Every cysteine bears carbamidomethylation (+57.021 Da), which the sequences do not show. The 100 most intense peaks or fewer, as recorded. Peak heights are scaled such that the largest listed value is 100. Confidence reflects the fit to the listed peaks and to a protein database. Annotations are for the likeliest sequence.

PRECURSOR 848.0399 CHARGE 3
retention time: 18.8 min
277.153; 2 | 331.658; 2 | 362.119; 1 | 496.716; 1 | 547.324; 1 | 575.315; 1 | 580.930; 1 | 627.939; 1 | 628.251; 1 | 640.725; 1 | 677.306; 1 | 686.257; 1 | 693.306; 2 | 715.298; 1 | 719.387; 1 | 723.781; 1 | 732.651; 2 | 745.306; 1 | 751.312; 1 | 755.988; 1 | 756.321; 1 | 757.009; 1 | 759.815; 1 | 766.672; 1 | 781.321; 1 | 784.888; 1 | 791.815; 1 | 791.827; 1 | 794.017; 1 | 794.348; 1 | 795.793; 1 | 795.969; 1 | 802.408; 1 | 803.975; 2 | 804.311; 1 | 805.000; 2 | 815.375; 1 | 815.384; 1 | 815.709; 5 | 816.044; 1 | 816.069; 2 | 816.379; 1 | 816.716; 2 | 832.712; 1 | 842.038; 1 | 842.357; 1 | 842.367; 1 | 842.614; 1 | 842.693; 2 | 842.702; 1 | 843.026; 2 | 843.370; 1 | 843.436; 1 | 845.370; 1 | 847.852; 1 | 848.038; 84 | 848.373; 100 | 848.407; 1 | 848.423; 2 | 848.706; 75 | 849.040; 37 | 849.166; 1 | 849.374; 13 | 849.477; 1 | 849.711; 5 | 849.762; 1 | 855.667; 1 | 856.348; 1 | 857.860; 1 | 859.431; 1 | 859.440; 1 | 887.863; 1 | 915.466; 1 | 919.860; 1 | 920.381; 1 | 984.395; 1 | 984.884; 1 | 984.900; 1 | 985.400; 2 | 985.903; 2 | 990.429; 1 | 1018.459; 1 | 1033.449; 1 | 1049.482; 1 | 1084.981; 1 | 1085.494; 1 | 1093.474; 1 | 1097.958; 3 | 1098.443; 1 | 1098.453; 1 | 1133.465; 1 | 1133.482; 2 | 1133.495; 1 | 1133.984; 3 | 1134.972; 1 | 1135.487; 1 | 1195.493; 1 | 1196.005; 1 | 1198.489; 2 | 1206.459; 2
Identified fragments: 277.153 (b(2)), 547.324 (a(5)), 575.315 (b(5)), 686.257 (y(12)-NH3++), 693.306 (y(6)), 755.988 (y(20)+++), 756.321 (y(20)+++ M+1), 784.888 (b(14)++), 791.815 (y(14)++), 815.375 (p-H3PO4+++), 815.384 (b(7)-NH3), 842.038 (p-H2O+++), 842.357 (p-NH3+++), 842.367 (p-H2O+++ M+1), 842.693 (p-NH3+++ M+1), 842.702 (p-H2O+++ M+2), 843.026 (p-NH3+++ M+2), 848.038 (p+++), 848.373 (p+++ M+1), 848.706 (p+++ M+2), 849.040 (p+++ M+3), 919.860 (y(16)++), 984.395 (y(17)++), 984.900 (y(17)++ M+1), 985.400 (y(17)++ M+2), 985.903 (y(17)++ M+3), 1033.449 (b(18)++), 1097.958 (b(19)++), 1098.453 (b(19)++ M+1), 1133.482 (y(20)++), 1133.984 (y(20)++ M+1), 1198.489 (b(21)++)
Proposed peptide: YLANIEQQHGNSGRNS(+79.97)ESESNK (medium); else YLANIEQQHGNS(+79.97)GRNSESESNK (very low)
The site of the modification is ambiguous.
Protein: Nuclear pore complex protein Nup50 (NUP50, Q9UKX7)
Measured neutral mass: 2541.098 Da

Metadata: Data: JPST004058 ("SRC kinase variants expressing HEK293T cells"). The sample material stems from Homo sapiens. The digest was prepared with trypsin.